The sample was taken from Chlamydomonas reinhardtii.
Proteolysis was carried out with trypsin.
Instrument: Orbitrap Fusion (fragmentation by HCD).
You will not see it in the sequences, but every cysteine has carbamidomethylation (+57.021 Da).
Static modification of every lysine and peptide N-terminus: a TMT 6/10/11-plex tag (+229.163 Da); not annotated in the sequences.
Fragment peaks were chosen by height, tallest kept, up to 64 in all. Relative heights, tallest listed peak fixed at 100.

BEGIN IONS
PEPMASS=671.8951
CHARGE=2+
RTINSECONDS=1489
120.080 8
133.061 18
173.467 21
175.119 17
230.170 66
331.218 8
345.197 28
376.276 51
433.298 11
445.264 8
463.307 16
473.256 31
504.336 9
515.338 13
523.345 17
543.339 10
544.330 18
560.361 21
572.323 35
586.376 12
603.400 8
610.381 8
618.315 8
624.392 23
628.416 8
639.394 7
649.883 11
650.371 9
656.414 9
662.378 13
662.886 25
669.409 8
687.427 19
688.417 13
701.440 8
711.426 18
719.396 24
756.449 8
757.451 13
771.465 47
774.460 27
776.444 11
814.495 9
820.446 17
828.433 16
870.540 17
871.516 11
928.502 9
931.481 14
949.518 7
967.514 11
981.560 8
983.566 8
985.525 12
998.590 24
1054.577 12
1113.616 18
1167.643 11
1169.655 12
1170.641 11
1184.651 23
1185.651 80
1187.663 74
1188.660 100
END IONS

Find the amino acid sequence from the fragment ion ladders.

From precursor m/z 671.8951 and charge 2+, the neutral mass comes to 1341.776 Da.

The y series goes from the C-terminus, and its starting value is water plus a proton (19.018):
y1 376.276: +357.258 = K(+229.16)
y2 523.345: +147.069 = F
y3 624.392: +101.047 = T
y4 771.465: +147.073 = F
y5 870.540: +99.075 = V
y6 998.590: +128.050 = Q
Step from the final y ion to the whole peptide (MH+): 344.19 = D with the terminal +229.16

b series from the N-terminal end, starting value H+ (1.007):
b1 345.197: +344.190 = D with the terminal +229.16
b2 473.256: +128.059 = Q
b3 572.323: +99.067 = V
b4 719.396: +147.073 = F
b5 820.446: +101.050 = T
b6 967.514: +147.068 = F
How far from the last b ion to MH+ minus water? 357.26 = K(+229.16)

The matched sequence, DQVFTFK, has a theoretical mass of 1341.770 Da.

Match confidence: 0.99
Fragment matches: 120.080 -> imm(F) | 230.170 -> cleaved tag | 345.197 -> b1 | 376.276 -> y1 | 445.264 -> a2 | 473.256 -> b2 | 523.345 -> y2 | 544.330 -> a3 | 572.323 -> b3 | 624.392 -> y3 | 662.886 -> precursor-H2O++ | 719.396 -> b4 | 771.465 -> y4 | 820.446 -> b5 | 870.540 -> y5 | 967.514 -> b6 | 981.560 -> y6-NH3 | 998.590 -> y6